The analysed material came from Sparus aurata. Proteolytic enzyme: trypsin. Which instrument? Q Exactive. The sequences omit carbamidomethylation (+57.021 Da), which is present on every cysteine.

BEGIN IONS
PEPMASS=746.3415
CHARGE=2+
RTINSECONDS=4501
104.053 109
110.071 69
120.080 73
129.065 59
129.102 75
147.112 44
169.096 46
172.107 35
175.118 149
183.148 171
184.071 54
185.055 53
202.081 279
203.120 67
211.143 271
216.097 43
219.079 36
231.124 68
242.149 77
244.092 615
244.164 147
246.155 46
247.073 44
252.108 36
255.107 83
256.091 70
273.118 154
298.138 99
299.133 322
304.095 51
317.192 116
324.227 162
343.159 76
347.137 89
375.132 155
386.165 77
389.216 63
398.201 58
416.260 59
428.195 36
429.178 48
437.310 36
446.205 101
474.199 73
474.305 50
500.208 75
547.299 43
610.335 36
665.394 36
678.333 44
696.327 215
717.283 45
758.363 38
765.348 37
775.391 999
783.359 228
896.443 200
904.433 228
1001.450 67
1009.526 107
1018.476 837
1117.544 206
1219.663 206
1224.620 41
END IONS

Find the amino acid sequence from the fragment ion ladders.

The precursor m/z of 746.3415 at charge 2+ translates to a neutral mass of 1490.668 Da.

y ions: C-terminus first, starting mass water plus a proton (19.018):
y1 175.118: +156.100 = R
y2 246.155: +71.037 = A
y3 317.192: +71.037 = A
y4 416.260: +99.068 = V
y5 547.299: +131.039 = M
y6 678.333: +131.034 = M
y7 775.391: +97.058 = P
y8 904.433: +129.042 = E
y9 1018.476: +114.043 = N
y10 1117.544: +99.068 = V
MH+ exceeds the last y ion by 374.13, corresponding to a gap that this step does not resolve

From a start of one proton (1.007), the b ions read from the N-terminal end:
b 129.065: +128.058 = possibly Q, or A + G
b 244.092: +115.027 = D
b 375.132: +131.040 = M
b 474.199: +99.067 = V
b 717.283: +243.084 = possibly D + Q, or E + N, or G + W

The steps fix [128.058 Da]DMVNEPMMVAAR, where a mass stands for residues that they leave open.

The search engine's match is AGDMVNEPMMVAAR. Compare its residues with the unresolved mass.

128.058 = AG (calculated 128.059)
The peptide's calculated mass is 1490.668 Da.

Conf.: 0.99
Peaks accounted for:
* 775.391 = y7
* 1018.476 = y9
* 244.092 = b3
* 904.433 = y8
* 1117.544 = y10
* 375.132 = b4
* 175.118 = y1
* 317.192 = y3
* 104.053 = immonium M
* 446.205 = a5
* 347.137 = a4
* 242.149 = internal-VAA
* 343.159 = internal-VNE
* 474.199 = b5
* 1001.450 = y9-NH3
* 416.260 = y4
* 129.065 = b2
* 304.095 = internal-GDM
* 246.155 = y2
* 717.283 = b7
* 678.333 = y6
* 247.073 = internal-DM
* 547.299 = y5
* 216.097 = a3
* 758.363 = y7-NH3
* 219.079 = internal-DM-CO
Probable co-eluting peptide: NSAPLIISPVNHTE (2+), giving b2 202.081, b3 273.118, y3 386.165, y4 500.208, y6 696.327, y7 783.359, y8 896.443, y9 1009.526, y11 1219.663